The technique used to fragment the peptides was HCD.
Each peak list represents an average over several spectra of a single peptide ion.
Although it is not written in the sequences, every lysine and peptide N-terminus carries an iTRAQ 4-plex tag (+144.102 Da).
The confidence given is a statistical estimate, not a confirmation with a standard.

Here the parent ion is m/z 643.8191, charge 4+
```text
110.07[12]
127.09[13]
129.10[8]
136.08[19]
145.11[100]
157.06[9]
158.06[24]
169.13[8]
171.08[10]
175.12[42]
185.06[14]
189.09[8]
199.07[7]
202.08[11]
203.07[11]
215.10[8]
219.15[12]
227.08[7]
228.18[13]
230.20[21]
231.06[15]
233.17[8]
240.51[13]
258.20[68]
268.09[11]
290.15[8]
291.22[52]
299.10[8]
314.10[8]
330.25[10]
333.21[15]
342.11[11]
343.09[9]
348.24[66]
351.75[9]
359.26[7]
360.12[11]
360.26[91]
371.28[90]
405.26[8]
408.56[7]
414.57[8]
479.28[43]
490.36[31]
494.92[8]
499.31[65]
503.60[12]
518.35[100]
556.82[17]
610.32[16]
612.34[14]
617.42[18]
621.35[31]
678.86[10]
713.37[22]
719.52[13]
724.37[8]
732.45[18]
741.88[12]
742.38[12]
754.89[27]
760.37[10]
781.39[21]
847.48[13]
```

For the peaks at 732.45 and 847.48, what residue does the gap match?
It works out to 115.03, which fits aspartate (D) (residue mass 115.03).

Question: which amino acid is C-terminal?
R = arginine.

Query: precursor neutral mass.
Take the m/z, subtract 1.00728, multiply what remains by 4, and you get 2571.247 Da.

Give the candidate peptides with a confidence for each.
IIFVDDTTS(ph)DEDYDKKR, 0.85 or IIFVDDTT(ph)SDEDYDKKR, 0.05 or IIFVDDT(ph)TSDEDYDKKR, 0.05
The fragments leave the site open.

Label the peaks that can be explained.
immonium Y 136.08
intact tag 145.11
y_1 175.12
internal DD-CO 203.07
internal VD 215.10
a_1 230.20
internal DD 231.06
y_3+++ 240.51
b_1 258.20
y_5+++ 333.21
y_3-NH3++ 351.75
y_3++ 360.26
b_2 371.28
y_7+++ 414.57
a_3 490.36
y_5++ 499.31
b_3 518.35
y_6++ 556.82
y_7-H2O++ 612.34
b_4 617.42
y_7++ 621.35
y_8++ 678.86
y_9-H3PO4++ 713.37
y_3 719.52
b_5 732.45
b_6 847.48

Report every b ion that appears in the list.
b1, b2, b3, b4, b5 and b6.